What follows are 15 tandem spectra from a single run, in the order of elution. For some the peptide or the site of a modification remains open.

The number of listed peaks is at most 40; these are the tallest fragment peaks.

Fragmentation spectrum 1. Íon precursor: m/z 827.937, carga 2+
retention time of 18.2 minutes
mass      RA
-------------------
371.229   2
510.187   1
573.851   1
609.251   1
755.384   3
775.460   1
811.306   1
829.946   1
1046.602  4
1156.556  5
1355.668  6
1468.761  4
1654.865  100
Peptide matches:
  SGSYDVSDKAKSVLAK - 60%
  anything else - 40%
Ion assignments: 510.187 is b5; 609.251 is b6; 811.306 is b8; 1046.602 is y10; 1654.865 is prec

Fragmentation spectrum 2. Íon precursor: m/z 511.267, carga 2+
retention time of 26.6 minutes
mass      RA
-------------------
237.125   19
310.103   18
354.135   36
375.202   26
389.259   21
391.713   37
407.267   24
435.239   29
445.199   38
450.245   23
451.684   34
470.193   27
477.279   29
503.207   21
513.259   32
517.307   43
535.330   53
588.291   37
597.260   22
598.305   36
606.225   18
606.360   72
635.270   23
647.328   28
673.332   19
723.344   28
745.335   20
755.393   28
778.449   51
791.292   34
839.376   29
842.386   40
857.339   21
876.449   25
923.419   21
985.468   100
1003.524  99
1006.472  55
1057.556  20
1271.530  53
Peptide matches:
  QDTAAQFLK - 99%
Bonds covered: 4 of 8
Ion assignments: 407.267 is y3; 470.193 is b5-NH3; 535.330 is y4; 597.260 is b6-H2O; 606.360 is y5; 778.449 is y7; 876.449 is y8-NH3

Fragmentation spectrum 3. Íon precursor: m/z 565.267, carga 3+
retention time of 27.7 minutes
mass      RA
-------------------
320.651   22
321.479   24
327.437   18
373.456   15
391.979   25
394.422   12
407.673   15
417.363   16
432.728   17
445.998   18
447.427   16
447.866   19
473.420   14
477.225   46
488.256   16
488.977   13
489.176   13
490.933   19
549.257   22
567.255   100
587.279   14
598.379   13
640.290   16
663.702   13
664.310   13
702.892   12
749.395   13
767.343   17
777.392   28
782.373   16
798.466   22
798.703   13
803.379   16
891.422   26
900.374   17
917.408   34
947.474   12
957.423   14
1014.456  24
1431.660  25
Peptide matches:
  KSMGYPLNYYDNTK - 90%
Bonds covered: 6 of 13
Ion assignments: 320.651 is y5 2+; 477.225 is y4; 549.257 is b5-H2O; 567.255 is b5; 640.290 is y5; 664.310 is b6; 749.395 is a7; 777.392 is b7; 891.422 is b8; 900.374 is y7-NH3; 917.408 is y7

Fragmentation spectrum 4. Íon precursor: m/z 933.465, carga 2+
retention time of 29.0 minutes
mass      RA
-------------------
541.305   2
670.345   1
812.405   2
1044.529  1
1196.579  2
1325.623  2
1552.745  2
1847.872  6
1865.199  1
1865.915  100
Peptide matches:
  ELANLEYEEKEEITR - 90%
Bonds covered: 4 of 14
Ion assignments: 541.305 is b5; 670.345 is b6; 812.405 is y13 2+; 1196.579 is y9; 1325.623 is y10; 1552.745 is y12; 1865.915 is prec

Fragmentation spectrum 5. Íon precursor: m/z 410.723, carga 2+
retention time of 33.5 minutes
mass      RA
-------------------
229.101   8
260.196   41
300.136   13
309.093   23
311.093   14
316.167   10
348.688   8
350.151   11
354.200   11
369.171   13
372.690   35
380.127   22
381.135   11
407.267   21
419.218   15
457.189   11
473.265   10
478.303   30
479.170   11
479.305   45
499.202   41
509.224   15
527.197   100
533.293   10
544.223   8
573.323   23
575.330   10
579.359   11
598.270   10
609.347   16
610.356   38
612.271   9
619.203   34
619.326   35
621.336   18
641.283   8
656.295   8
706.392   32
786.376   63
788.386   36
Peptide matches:
  NPMAFLK - 99%
Bonds covered: 5 of 6
Ion assignments: 260.196 is y2; 407.267 is y3; 478.303 is y4; 544.223 is b5-NH3; 609.347 is y5; 706.392 is y6

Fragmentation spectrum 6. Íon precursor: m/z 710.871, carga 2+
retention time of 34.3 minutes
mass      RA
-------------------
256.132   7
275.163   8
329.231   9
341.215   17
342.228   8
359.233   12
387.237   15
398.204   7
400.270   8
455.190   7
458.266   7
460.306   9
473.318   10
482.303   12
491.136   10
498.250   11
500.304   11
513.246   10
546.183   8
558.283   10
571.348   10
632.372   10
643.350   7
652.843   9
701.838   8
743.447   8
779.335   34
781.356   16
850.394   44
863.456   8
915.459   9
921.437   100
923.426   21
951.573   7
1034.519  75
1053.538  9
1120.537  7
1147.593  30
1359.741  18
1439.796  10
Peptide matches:
  TATLIAAC(cam)C(cam)ALGAK - 90%
Bonds covered: 4 of 13
Ion assignments: 256.132 is b3-H2O; 482.303 is b5-H2O; 500.304 is b5; 571.348 is b6; 850.394 is y8; 921.437 is y9; 1034.519 is y10; 1147.593 is y11

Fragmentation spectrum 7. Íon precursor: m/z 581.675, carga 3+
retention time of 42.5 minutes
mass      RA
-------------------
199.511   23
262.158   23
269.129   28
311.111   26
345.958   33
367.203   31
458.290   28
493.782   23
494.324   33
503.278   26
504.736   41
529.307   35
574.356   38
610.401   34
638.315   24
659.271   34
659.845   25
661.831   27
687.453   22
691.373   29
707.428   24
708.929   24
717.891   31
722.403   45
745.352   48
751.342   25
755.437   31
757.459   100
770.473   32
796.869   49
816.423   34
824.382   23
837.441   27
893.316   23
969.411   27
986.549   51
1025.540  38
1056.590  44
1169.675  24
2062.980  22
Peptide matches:
  KPAITVFPDSIVLTNK - 90%
Bonds covered: 4 of 15
Ion assignments: 493.782 is y9 2+; 574.356 is y5; 610.401 is b6; 687.453 is y6; 757.459 is b7; 986.549 is y9; 1056.590 is b10; 1169.675 is b11

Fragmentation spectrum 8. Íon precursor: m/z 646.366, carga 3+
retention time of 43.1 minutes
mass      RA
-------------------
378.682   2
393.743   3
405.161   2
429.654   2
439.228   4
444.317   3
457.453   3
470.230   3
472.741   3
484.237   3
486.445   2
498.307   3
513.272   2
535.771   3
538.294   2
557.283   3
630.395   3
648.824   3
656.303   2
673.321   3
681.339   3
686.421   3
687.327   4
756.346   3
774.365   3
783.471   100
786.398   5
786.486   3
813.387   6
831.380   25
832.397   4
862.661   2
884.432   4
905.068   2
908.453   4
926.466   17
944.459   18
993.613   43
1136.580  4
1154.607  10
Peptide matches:
  GTITDAQSGIPIPGANVVVK - 90%
Bonds covered: 7 of 19
Ion assignments: 439.228 is int(PGANV); 444.317 is y4; 470.230 is b5-H2O; 538.294 is int(PGANVV); 686.421 is y7; 687.327 is b7; 756.346 is b8-H2O; 774.365 is b8; 783.471 is y8; 813.387 is b9-H2O; 831.380 is b9; 926.466 is b10-H2O; 944.459 is b10; 993.613 is y10; 1136.580 is b12-H2O; 1154.607 is b12

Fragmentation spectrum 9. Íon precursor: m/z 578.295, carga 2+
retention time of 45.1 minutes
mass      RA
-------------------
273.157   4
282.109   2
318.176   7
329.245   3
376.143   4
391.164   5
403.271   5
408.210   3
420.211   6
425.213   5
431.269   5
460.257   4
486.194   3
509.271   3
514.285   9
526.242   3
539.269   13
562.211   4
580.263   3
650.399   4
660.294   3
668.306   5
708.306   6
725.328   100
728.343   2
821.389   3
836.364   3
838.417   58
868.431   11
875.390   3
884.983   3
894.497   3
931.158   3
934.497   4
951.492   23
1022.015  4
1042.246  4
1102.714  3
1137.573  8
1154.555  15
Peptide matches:
  GFLIGENFMK - 99%
Bonds covered: 5 of 9
Ion assignments: 318.176 is b3; 391.164 is int(ENF); 403.271 is a4; 431.269 is b4; 539.269 is y4; 668.306 is y5; 708.306 is y6-NH3; 725.328 is y6; 821.389 is y7-NH3; 838.417 is y7; 951.492 is y8

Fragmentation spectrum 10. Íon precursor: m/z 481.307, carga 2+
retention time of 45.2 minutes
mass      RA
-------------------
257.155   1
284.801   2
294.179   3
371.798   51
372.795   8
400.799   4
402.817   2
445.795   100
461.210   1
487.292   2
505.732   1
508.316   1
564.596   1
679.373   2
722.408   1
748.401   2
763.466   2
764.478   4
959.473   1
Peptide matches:
  VVAIATLFK - 90%
Bonds covered: 3 of 8
Ion assignments: 294.179 is y2; 508.316 is y4; 763.466 is y7

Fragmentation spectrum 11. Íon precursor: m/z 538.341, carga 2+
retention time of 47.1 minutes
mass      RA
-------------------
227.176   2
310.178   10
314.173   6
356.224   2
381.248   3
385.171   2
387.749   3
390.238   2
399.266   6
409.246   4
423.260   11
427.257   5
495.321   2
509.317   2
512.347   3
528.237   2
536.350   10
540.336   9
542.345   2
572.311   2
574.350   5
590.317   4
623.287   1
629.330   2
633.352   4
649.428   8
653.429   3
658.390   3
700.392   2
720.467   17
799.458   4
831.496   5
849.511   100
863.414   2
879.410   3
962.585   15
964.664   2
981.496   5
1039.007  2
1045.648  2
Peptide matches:
  LLEALILYK - 99%
Bonds covered: 7 of 8
Ion assignments: 227.176 is b2; 310.178 is y2; 314.173 is int(LEA); 356.224 is b3; 390.238 is int(ILY); 409.246 is b4-H2O; 423.260 is y3; 427.257 is b4; 512.347 is a5; 536.350 is y4; 540.336 is b5; 649.428 is y5; 653.429 is b6; 720.467 is y6; 831.496 is y7-H2O; 849.511 is y7; 962.585 is y8

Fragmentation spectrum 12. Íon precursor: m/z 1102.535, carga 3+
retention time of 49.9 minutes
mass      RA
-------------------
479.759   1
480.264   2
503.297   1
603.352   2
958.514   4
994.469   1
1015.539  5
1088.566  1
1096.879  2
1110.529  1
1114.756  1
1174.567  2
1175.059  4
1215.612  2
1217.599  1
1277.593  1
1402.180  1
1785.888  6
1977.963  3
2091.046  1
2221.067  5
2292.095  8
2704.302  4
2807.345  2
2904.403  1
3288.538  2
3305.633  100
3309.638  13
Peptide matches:
  IGMTSIFDENGKNIPC(cam)TVIEAGPC(cam)VVTQVR - 90%
Bonds covered: 10 of 29
Ion assignments: 479.759 is y8 2+; 503.297 is y4; 958.514 is y8; 994.469 is b9; 1015.539 is y9; 1096.879 is prec-NH3 3+; 1110.529 is b20 2+; 1174.567 is b22 2+; 1175.059 is b22 2+ M+1; 1215.612 is y11; 1402.180 is b26 2+; 1785.888 is y16; 1977.963 is b18; 2091.046 is b19; 2704.302 is b25; 2904.403 is b27; 3305.633 is prec

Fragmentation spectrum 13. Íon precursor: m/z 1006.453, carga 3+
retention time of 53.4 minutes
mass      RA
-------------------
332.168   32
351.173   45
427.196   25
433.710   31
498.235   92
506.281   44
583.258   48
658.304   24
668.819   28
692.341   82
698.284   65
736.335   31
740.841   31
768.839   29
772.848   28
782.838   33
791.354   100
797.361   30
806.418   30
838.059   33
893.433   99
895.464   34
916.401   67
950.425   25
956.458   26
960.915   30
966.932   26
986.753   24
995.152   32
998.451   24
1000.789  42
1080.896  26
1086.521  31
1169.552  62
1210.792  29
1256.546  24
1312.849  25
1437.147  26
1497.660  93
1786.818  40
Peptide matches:
  NPTNAPAFSADYFTTSYFESNLDLGM(ox)K - 90%
Bonds covered: 7 of 26
Ion assignments: 351.173 is y3; 427.196 is b4; 498.235 is b5; 658.304 is y11-NH3 2+; 806.418 is y7; 893.433 is y8; 1000.789 is prec-NH3 3+; 1169.552 is y10; 1497.660 is b14

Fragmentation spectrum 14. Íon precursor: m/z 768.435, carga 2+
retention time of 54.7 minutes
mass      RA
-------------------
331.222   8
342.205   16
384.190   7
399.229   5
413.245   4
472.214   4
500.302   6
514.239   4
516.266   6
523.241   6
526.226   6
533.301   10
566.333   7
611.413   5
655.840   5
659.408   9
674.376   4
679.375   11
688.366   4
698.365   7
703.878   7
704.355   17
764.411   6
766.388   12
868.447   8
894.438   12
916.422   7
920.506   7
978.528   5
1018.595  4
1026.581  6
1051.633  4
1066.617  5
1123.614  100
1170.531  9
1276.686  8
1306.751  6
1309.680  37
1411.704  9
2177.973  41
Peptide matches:
  LIDAPFISFVTQGK - 90%
Bonds covered: 5 of 13
Ion assignments: 342.205 is b3; 413.245 is b4; 679.375 is y6; 1026.581 is y9; 1123.614 is y10; 1309.680 is y12

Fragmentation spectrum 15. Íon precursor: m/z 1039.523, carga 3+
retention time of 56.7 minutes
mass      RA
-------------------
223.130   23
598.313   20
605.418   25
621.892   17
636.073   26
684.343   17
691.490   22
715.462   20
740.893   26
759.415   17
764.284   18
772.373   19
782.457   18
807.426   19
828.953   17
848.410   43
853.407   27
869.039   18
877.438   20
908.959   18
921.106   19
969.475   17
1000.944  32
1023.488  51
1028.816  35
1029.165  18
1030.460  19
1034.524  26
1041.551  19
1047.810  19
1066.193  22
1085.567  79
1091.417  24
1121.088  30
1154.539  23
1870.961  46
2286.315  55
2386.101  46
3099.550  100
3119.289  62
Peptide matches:
  FVSENNGMIGVVGVNWLSQPSPNMVDVVK - 60%
  anything else - 40%
Ion assignments: 598.313 is y11-H2O 2+; 1085.567 is y10

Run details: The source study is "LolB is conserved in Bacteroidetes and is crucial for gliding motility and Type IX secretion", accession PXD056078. The sample derives from Flavobacterium johnsoniae. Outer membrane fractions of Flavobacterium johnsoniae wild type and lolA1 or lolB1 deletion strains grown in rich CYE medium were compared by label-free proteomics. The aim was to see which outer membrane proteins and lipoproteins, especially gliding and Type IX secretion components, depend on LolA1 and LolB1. Proteins were digested with trypsin. Instrument: timsTOF Pro.